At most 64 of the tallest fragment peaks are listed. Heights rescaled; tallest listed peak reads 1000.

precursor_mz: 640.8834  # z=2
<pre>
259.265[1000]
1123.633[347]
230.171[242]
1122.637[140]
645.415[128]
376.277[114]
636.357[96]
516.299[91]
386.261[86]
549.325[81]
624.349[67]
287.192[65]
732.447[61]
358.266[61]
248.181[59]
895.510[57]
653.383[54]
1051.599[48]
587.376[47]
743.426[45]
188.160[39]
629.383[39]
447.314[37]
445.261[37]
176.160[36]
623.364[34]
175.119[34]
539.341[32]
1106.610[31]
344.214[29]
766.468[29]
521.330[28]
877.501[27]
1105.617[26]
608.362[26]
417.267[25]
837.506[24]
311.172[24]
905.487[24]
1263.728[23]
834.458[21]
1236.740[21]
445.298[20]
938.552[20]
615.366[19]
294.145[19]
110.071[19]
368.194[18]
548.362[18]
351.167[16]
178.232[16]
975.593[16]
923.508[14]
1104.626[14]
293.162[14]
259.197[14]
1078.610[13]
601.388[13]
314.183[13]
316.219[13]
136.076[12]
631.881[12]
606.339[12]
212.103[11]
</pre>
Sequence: (tmt)-GVYSPTAK(tmt) (confidence 99%)
Calculated mass: 1279.7542 Da; Mass error: -1.5 ppm; Taxon: Bacillus subtilis; Measured neutral mass: 1279.752 Da; Order not fixed by the main ion series: none
Peak assignments:
whole tag: 230.171
y4: 645.415
y1: 376.277
b4: 636.357
b2: 386.261
b3: 549.325
b1: 287.192
y5: 732.447
a2: 358.266
y6: 895.510
y2: 447.314
a3: 521.330
y6-H2O: 877.501
a4: 608.362
b7: 905.487
b6: 834.458
y3: 548.362
a1: 259.197
Imm-Y: 136.076
prec-H2O^2+: 631.881
Probably mixed in: (tmt)-NTAINYK(tmt) [z=2] - b2 445.261, b3 516.299, y2 539.341, b4 629.383, y3 653.383, b5 743.426, y4 766.468, y5 837.506, y6 938.552

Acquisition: The sample derives from Bacillus subtilis PY79. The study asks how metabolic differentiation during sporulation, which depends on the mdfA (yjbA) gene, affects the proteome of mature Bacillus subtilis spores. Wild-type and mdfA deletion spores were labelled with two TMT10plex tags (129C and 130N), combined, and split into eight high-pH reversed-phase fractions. Sample details: strain: PY79; material: mature spores; extract: high pH reversed-phase peptide fraction; fraction: 5. Digestion enzyme: trypsin. Note that the instrument was Orbitrap Fusion.